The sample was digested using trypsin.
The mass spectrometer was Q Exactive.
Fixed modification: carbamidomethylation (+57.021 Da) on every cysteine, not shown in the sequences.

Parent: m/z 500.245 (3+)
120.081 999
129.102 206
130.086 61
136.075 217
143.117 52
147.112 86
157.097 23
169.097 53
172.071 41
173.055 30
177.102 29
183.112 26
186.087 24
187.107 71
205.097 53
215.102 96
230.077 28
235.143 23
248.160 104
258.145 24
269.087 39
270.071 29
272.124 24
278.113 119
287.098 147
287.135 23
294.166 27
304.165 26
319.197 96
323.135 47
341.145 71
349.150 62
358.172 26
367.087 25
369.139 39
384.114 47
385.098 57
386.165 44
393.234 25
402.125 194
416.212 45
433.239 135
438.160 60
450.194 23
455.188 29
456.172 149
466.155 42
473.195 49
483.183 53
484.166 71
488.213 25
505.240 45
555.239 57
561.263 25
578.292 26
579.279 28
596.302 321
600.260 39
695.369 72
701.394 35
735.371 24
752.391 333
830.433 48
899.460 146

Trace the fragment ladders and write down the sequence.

The 3+ precursor ion, m/z 500.245, has neutral mass 1497.713 Da.

Take water plus a proton (19.018) as the start and read the y series from the C-terminus:
y1 147.112: +128.094 = K
y2 248.160: +101.048 = T
y3 319.197: +71.037 = A
y4 433.239: +114.042 = N
y5 596.302: +163.063 = Y
y6 695.369: +99.067 = V
y7 752.391: +57.022 = G
y8 899.460: +147.069 = F
From the last y ion up to MH+: 599.26 = an open gap

The b ions, taken from the N-terminus, build up from a proton (1.007):
b2 215.102: +214.095 = perhaps D + V (order unknown)
b3 272.124: +57.022 = G
b4 386.165: +114.041 = N
b6 600.260: +214.095 = perhaps D + V (order unknown)

What the steps support is [214.095]GN[214.095]FGVYNATK; they leave the rest open.

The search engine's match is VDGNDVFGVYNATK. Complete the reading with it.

- VD: calculated 214.095, observed 214.095
- DV: calculated 214.095, observed 214.095
Calculated mass 1497.710 Da; observed 1497.713 Da.

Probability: 0.99
Annotation: Imm-F = 120.081 | y1-H2O = 129.102 | y1-NH3 = 130.086 | Imm-Y = 136.075 | y1 = 147.112 | internal GV = 157.097 | internal GN = 172.071 | internal DG = 173.055 | internal FG-CO = 177.102 | internal NA = 186.087 | a2 = 187.107 | internal FG = 205.097 | b2 = 215.102 | internal ND = 230.077 | y2 = 248.160 | b3 = 272.124 | internal YN = 278.113 | internal DGN = 287.098 | internal NAT = 287.135 | internal VFG = 304.165 | y3 = 319.197 | internal YNA = 349.150 | a4 = 358.172 | b4-NH3 = 369.139 | b4 = 386.165 | internal DGND = 402.125 | y4-NH3 = 416.212 | y4 = 433.239 | internal YNAT = 450.194 | b5-H2O = 483.183 | b5-NH3 = 484.166 | y5-H2O = 578.292 | y5-NH3 = 579.279 | y5 = 596.302 | b6 = 600.260 | y6 = 695.369 | y7-NH3 = 735.371 | y7 = 752.391 | y8 = 899.460